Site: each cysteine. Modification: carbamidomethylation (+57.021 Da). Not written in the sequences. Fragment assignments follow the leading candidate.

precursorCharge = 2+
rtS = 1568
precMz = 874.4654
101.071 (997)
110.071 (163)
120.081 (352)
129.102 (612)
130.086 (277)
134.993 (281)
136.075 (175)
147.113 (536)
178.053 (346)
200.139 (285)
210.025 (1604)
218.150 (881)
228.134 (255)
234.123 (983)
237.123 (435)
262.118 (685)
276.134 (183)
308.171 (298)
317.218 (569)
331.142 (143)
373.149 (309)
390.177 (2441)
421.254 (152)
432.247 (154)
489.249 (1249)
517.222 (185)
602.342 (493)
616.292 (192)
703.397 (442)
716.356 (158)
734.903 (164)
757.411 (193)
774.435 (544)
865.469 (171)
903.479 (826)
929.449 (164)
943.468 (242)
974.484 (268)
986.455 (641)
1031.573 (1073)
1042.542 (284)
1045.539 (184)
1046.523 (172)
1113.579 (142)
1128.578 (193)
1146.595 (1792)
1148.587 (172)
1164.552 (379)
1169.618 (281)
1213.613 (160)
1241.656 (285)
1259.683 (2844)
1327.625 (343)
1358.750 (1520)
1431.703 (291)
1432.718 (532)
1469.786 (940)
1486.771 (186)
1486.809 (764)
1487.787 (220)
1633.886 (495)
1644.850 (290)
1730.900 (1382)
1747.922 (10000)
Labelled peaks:
ion	m/z
y1	147.113
y2	218.150
y3	317.218
y4	432.247
y6	602.342
y7	703.397
y8	774.435
y9	903.479
y10	1031.573
y13	1358.750
y14	1486.809
y15	1633.886
b2	262.118
b3	390.177
b4	489.249
b8	974.484
b9	1045.539
b13	1431.703
b13^2	716.356
y1-H2O	129.102
y1-NH3	130.086
y2-H2O	200.139
y8-NH3	757.411
y14-NH3	1469.786
y14-H2O^2	734.903
b3-NH3	373.149
b10-H2O	1128.578
b11-H2O	1241.656
a2	234.123
p-H2O^2	865.469
p	1747.922
int QV	228.134
int FQ	276.134
imm(Q)	101.071
imm(F)	120.081
Matches:
* NFQVLDKEATLGDVAK [99%]
Mods: none | Monoisotopic mass: 1746.9152 Da | Mass error: +0.6 ppm | Intensity explained: 68% | Cleavages seen: 13 of 15 | Residues the ladder does not order: L5-D6, L11-G12

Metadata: Organism(s): Acanthamoeba castellanii str. Neff. Proteomic identification of cyst wall proteins of Acanthamoeba castellanii from purified mature cyst walls. Biological replicates were digested in solution or in gel with trypsin or chymotrypsin and analysed by LC-MS/MS to identify lectin families. The sample: strain: Neff; material: purified mature cyst walls. Protease for the digest: trypsin.